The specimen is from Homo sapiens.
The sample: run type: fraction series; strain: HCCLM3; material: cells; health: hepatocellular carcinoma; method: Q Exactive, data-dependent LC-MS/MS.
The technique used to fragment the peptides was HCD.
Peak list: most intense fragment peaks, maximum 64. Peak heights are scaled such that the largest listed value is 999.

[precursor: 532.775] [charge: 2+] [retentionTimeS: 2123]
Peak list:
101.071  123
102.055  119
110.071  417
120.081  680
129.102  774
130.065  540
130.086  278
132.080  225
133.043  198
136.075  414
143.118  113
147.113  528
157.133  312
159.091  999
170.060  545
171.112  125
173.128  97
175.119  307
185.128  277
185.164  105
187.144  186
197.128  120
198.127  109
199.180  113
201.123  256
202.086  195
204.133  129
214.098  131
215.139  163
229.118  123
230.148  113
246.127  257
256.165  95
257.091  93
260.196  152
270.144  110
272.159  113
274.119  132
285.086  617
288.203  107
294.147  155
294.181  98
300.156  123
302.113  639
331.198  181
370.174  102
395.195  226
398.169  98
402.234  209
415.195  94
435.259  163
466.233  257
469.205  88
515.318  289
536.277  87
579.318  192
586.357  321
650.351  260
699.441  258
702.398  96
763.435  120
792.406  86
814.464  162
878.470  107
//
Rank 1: WDIAIATM[Oxidation]K (prob. 99%)
Mods: oxidation on M8 | Elemental formula: C48H77N11O14S | Share of listed intensity explained: 44% | Protein: Peptidyl-prolyl cis-trans isomerase FKBP4 (FKBP4, Q02790) | Stretches of unproven order: none
Assigned peaks:
y1 +K	147.113
y2 +M[Oxidation]	294.147
y3 +T	395.195
y4 +A	466.233
y5 +I	579.318
y6 +A	650.351
y7 +I	763.435
y8 +D	878.470
b2 +WD	302.113
b3 +I	415.195
y1-H2O	129.102
y1-NH3	130.086
y2-CH4SO	230.148
y3-CH4SO	331.198
y4-CH4SO	402.234
y5-CH4SO	515.318
y6-CH4SO	586.357
y7-CH4SO	699.441
y8-CH4SO	814.464
a2	274.119
int AIA	256.165
int DIA	300.156
Imm-W	159.091